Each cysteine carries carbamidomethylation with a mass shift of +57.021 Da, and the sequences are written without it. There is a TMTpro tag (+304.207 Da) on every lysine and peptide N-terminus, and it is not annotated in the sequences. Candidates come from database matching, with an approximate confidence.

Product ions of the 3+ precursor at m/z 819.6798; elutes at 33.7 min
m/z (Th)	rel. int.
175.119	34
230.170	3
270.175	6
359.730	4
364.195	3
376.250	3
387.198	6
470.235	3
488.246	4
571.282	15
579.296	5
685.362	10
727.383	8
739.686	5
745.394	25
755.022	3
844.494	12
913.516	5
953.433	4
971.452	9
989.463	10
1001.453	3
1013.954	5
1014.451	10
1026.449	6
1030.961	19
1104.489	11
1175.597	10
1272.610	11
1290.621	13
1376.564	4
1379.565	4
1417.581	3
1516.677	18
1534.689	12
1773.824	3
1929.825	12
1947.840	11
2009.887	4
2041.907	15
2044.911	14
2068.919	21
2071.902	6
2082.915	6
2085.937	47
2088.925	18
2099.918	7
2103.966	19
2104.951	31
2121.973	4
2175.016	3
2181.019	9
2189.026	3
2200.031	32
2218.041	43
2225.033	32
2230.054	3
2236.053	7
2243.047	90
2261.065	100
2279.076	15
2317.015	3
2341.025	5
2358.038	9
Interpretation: ASVRGS[+79.9663]SEDDEDT[+79.9663]RTPDR (confidence 0.35); else ASVRGS[+79.9663]SEDDEDTRT[+79.9663]PDR (confidence 0.25); else ASVRGSS[+79.9663]EDDEDT[+79.9663]RTPDR (confidence 0.05); else ASVRGSS[+79.9663]EDDEDTRT[+79.9663]PDR (confidence 0.05)
Same sequence; the site is what is uncertain.
Precursor neutral mass: 2456.018 Da
Annotated peaks, assuming the first:
175.119 → y1
359.730 → b4 2+
364.195 → y6-H3PO4 2+
376.250 → b1
387.198 → y3
470.235 → y4-H2O
488.246 → y4
727.383 → y6-H3PO4
844.494 → b6-H3PO4
971.452 → y8-H3PO4
1175.597 → b9-H3PO4
1290.621 → b10-H3PO4
1417.581 → y12-H3PO4
1534.689 → b12-H3PO4

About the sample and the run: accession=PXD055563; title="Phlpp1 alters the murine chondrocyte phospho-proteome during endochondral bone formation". The sample was prepared from Mus musculus. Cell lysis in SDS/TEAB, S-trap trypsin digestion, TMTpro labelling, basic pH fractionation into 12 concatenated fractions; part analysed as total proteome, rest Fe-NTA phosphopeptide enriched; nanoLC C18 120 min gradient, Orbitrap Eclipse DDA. Sample conditions: material: chondrocytes; extract: phosphopeptide enriched (Fe-NTA); fraction: 12. The peptides come from proteins digested with trypsin.